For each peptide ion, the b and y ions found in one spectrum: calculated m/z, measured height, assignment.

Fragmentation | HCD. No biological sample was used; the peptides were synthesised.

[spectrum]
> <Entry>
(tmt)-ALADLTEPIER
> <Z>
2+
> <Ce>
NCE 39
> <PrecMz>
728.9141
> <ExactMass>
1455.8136
MZ	Relative intensity	assignment
175.119	999	y1
301.207	839	b1
304.162	100	y2
322.174	10	y5++
414.291	390	b2
417.246	20	y3
485.328	190	b3
514.298	839	y4
600.355	669	b4
643.341	40	y5
713.440	180	b5
744.389	60	y6
814.487	140	b6
857.473	350	y7
943.530	230	b7
972.500	60	y8
1040.583	20	b8
1043.537	90	y9
1153.667	10	b9
1156.621	80	y10
1282.709	20	b10

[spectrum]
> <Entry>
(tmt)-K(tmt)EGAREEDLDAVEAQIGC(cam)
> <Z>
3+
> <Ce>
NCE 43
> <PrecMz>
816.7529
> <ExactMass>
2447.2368
MZ	Relative intensity	assignment
179.048	519	y1
236.070	430	y2
349.154	50	y3
358.739	20	b2++
422.768	10	b4++
500.819	30	b5++
565.340	30	b6++
587.428	50	b1
629.861	60	b7++
687.375	370	b8++
716.471	30	b2
743.917	40	b9++
801.430	999	b10++
836.949	320	b11++
886.483	90	b12++
951.004	110	b13++
986.523	20	b14++
1050.552	10	b15++
1373.743	10	b8

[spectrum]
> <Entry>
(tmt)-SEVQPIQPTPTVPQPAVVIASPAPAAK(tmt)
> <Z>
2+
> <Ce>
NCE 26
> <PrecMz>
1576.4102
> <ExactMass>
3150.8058
MZ	Relative intensity	assignment
376.276	210	y1
446.245	60	b2
447.313	60	y2
545.313	100	b3
615.403	440	y4
673.372	589	b4
783.493	649	y6
870.525	410	y7
883.509	390	b6
941.562	280	y8
972.080	40	y18++
1011.567	999	b7
1054.646	200	y9
1071.130	80	y20++
1135.160	40	y21++
1153.714	130	y10
1209.668	320	b9
1240.228	290	y23++
1252.783	40	y11
1304.257	90	y24++
1407.768	60	b11
1420.873	170	y13
1506.837	519	b12
1645.984	380	y15
1731.948	70	b14
1943.153	60	y18

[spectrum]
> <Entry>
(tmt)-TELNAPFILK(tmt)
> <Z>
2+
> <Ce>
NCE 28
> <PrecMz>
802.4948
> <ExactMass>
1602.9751
MZ	Relative intensity	assignment
331.218	220	b1
376.276	609	y1
460.260	420	b2
489.360	420	y2
573.345	360	b3
602.444	150	y3
687.387	529	b4
749.512	60	y4
758.425	979	b5
846.565	999	y5
855.477	40	b6
917.602	260	y6
1002.546	160	b7
1031.645	200	y7
1115.630	170	b8
1144.729	120	y8
1228.714	150	b9
1273.772	80	y9

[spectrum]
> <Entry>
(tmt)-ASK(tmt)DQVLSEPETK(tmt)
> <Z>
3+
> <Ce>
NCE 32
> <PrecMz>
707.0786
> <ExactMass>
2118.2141
MZ	Relative intensity	assignment
301.207	45	b1
352.213	182	y4++
376.276	91	y1
430.766	772	b4++
477.323	227	y2
494.795	363	b5++
544.329	545	b6++
600.871	545	b7++
606.366	91	y3
644.387	363	b8++
703.419	999	y4
708.909	818	b9++
821.956	91	b11++
832.461	136	y5
860.524	45	b4
910.014	45	y12++
919.493	318	y6
1032.578	182	y7
1131.646	45	y8
1259.704	136	y9
1416.810	91	b9

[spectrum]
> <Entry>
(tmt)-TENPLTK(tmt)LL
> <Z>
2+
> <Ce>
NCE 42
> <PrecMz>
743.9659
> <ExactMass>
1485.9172
MZ	Relative intensity	assignment
331.218	579	b1
460.260	869	b2
574.303	999	b3
602.444	290	y3
621.877	340	b7++
671.356	260	b4
678.419	110	b8++
703.492	320	y4
784.440	290	b5
816.576	60	y5
885.488	180	b6
913.628	390	y6
1027.671	90	y7
1156.714	50	y8

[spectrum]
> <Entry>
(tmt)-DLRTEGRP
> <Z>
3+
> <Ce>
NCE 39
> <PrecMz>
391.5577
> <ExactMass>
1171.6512
MZ	Relative intensity	assignment
116.071	310	y1
272.172	10	y2
307.695	60	b3++
329.193	250	y3
345.197	999	b1
358.196	40	y6++
414.738	749	y7++
422.740	40	b5++
451.251	40	b6++
458.236	80	y4
458.281	50	b2
559.283	140	y5